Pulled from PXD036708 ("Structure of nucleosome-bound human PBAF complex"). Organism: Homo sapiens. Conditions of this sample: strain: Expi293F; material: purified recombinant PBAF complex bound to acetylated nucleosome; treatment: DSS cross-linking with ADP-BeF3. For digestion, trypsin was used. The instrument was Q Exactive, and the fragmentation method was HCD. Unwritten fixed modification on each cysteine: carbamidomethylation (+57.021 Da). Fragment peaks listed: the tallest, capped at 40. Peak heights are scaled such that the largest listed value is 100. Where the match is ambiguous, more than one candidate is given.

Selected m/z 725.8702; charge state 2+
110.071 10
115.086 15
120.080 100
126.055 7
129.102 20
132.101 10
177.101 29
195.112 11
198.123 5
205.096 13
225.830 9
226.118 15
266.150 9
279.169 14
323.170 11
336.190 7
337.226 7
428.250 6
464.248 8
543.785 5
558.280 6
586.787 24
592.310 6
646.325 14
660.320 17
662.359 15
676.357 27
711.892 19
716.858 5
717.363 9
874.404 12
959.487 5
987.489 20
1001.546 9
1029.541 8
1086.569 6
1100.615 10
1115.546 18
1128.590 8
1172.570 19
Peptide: KLADQCTGLQGFL
Estimated confidence: almost certain, 99%
Also possible: -
Elemental formula: C63H103N17O20S
Calculated mass: 1449.7286 Da
Precursor error: -1.9 ppm
Cleavages seen: 6 of 12
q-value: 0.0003
Observed mass: 1449.726 Da
Peptide ends: one end was not made by the enzyme
Order taken from the database: K1-D4, Q5-G8
Assigned peaks:
110.071 10 unknown
115.086 15 unknown
120.080 100 imm. F
126.055 7 unknown
129.102 20 unknown
132.101 10 y1
177.101 29 int. GF-CO
195.112 11 unknown
198.123 5 unknown
205.096 13 int. GF
225.830 9 unknown
226.118 15 unknown
266.150 9 unknown
279.169 14 y2
323.170 11 unknown
336.190 7 y3
337.226 7 unknown
428.250 6 b4
464.248 8 y4
543.785 5 unknown
558.280 6 b10++
586.787 24 b11++
592.310 6 unknown
646.325 14 unknown
660.320 17 b12++
662.359 15 unknown
676.357 27 unknown
711.892 19 unknown
716.858 5 parent-H2O++
717.363 9 parent-H2O++ isotope
874.404 12 b8
959.487 5 a9
987.489 20 b9
1001.546 9 unknown
1029.541 8 unknown
1086.569 6 unknown
1100.615 10 unknown
1115.546 18 b10
1128.590 8 unknown
1172.570 19 b11